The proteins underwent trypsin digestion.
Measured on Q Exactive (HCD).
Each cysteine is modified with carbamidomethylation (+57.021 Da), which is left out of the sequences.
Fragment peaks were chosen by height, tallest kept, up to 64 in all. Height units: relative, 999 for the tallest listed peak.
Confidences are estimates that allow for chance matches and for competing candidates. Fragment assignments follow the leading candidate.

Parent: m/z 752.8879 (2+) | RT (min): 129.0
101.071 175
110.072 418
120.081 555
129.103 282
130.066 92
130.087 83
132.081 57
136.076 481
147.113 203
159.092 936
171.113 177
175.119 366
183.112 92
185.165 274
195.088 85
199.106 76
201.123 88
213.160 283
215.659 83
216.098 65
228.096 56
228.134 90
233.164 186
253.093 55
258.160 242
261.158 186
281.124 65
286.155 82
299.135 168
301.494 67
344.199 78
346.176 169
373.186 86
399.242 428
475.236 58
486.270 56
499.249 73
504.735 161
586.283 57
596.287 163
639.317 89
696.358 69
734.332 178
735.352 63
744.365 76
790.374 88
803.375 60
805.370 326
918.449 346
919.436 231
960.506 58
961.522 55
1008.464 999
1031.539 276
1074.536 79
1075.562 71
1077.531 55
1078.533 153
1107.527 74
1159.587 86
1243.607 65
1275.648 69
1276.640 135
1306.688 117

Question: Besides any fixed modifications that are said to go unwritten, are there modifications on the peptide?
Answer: None to report.

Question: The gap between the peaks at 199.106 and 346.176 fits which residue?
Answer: The observed gap, 147.070, agrees with the residue mass of phenylalanine (F), 147.068.

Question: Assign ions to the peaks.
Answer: immonium Q 101.071, immonium F 120.081, a2 171.113, y1 175.119, b2 199.106, y2-H2O 286.155, b3 346.176, PFQ internal 373.186, PFQL internal 486.270, y6 734.332, y7 805.370, y8 918.449, y9 1031.539, y10 1159.587

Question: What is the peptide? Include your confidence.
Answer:
1) TPFQLIAAEETER 0.99

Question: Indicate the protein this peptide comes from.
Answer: Maturin (MTURN, A0A8V0Z572, Gallus gallus), residues 17 to 29.

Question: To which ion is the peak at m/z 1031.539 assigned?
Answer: Ion y9 is the peak at m/z 1031.539: the last 9 residues (LIAAEETER), charge 1+.

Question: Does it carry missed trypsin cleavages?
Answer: Zero missed sites.

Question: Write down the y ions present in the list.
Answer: y1, y6, y7, y8, y9 and y10.